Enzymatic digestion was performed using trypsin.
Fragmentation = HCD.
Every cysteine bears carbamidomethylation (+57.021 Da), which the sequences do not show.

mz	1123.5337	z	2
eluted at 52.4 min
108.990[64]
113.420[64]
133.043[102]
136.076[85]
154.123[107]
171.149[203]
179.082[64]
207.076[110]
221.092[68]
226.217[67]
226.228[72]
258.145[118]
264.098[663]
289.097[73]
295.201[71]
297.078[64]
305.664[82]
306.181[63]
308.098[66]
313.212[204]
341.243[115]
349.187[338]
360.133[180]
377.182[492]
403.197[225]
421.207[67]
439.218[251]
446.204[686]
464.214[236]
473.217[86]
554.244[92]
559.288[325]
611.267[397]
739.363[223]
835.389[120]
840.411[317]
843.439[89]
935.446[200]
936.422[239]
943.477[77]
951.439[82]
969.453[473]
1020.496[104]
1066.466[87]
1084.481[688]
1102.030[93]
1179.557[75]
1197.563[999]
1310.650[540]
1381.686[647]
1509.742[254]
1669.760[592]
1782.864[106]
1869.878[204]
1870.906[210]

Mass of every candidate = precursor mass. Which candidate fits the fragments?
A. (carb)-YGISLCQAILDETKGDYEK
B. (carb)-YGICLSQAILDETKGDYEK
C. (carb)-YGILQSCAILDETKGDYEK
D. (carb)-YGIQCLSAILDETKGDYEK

The answer is A. b and y ions matched: 22 for A, 18 for B, 17 for C and 17 for D.

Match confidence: 90%
Peaks accounted for: 1197.56: y10, 1084.48: y9, 446.20: b4-H2O, 264.10: b2, 1381.69: y12, 1669.76: y14, 1310.65: y11, 377.18: b3, 969.45: y8, 611.27: y5, 349.19: a3, 559.29: b5-H2O, 840.41: y7, 1509.74: y13, 439.22: y3, 936.42: b8, 464.21: b4, 739.36: y6, 1869.88: y16, 935.45: y16++, 360.13: CQA internal, 835.39: y14++, 258.15: y2-H2O, 207.08: b1, 1782.86: y15, 1020.50: y18++, 133.04: immonium C(cam), 554.24: y4, 1066.47: y9-H2O, 473.22: LCQA internal, 136.08: immonium Y, 951.44: y8-H2O, 1179.56: y10-H2O, 289.10: CQ internal, 421.21: y3-H2O, 179.08: a1